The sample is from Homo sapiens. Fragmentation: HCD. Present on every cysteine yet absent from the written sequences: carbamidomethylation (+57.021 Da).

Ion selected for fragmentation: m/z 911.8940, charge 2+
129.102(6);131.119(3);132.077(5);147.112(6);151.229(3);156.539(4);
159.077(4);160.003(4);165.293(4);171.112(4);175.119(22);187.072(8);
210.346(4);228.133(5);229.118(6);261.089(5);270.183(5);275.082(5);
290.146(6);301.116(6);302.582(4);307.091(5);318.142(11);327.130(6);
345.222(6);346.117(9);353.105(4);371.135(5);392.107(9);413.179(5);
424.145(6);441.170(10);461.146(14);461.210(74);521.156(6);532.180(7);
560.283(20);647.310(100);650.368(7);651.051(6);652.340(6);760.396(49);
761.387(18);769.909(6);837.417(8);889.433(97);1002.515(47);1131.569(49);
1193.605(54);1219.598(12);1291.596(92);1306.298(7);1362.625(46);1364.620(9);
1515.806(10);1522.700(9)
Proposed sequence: DANCACEIELSVGNDR
Confidence: 0.99
Molecular formula: C70H115N23O30S2
Monoisotopic mass: 1821.7622 Da
Explained intensity: 70%
Source protein: Ras and Rab interactor 3 (RIN3, Q8TB24)
Taxon: Homo sapiens
Precursor neutral mass: 1821.773 Da
Assignments: a2 = 159.077, y1 = 175.119, b2 = 187.072, internal NC = 275.082, y2 = 290.146, b3 = 301.116, internal ANC = 346.117, internal CAC = 392.107, b4 = 461.146, y4 = 461.210, b5 = 532.180, y5 = 560.283, y6 = 647.310, y7 = 760.396, y8 = 889.433, y9 = 1002.515, y10 = 1131.569, y11 = 1291.596, y12 = 1362.625